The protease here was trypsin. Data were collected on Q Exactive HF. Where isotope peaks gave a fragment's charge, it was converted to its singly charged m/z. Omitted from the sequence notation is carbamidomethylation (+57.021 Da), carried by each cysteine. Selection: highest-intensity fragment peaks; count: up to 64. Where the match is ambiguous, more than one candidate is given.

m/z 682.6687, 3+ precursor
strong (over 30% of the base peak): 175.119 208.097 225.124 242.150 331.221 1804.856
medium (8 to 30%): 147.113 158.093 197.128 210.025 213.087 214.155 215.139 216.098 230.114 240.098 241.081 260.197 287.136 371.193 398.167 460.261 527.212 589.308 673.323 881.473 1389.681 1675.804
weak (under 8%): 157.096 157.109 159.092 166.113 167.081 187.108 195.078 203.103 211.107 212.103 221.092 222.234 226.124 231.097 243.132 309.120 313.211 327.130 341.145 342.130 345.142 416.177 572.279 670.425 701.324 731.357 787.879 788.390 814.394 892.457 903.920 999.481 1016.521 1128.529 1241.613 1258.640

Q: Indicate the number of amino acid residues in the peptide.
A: Length: 17 residues.

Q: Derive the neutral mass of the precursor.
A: It comes to 2044.984 Da, via (m/z − 1.00728) × 3.

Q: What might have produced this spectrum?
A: LQETNAMLENALEEERR
Chance of being right: 99%
Other contenders: none close

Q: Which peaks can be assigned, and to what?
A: 157.109 is y1-H2O; 158.093 is y1-NH3; 166.113 is y2++; 175.119 is y1; 203.103 is internal ET-CO; 213.087 is internal ET-H2O; 214.155 is a2; 215.139 is internal LE-CO; 216.098 is internal TN; 225.124 is b2-NH3; 226.124 is b2-NH3 13C; 231.097 is internal ET; 242.150 is b2; 243.132 is internal LE; 287.136 is internal TNA; 313.211 is y2-H2O; 327.130 is internal ETN-H2O; 331.221 is y2; 345.142 is internal ETN; 371.193 is b3; 416.177 is internal ETNA; 460.261 is y3; 572.279 is y4-NH3; 589.308 is y4; 701.324 is y5-NH3; 787.879 is y13++; 814.394 is y6-NH3; 999.481 is y8-NH3; 1016.521 is y8; 1128.529 is y9-NH3; 1241.613 is y10-NH3; 1258.640 is y10; 1389.681 is y11; 1675.804 is y14; 1804.856 is y15

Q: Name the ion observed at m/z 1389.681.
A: m/z 1389.681 is identified as y11, representing the last 11 residues (MLENALEEERR), charge 1+.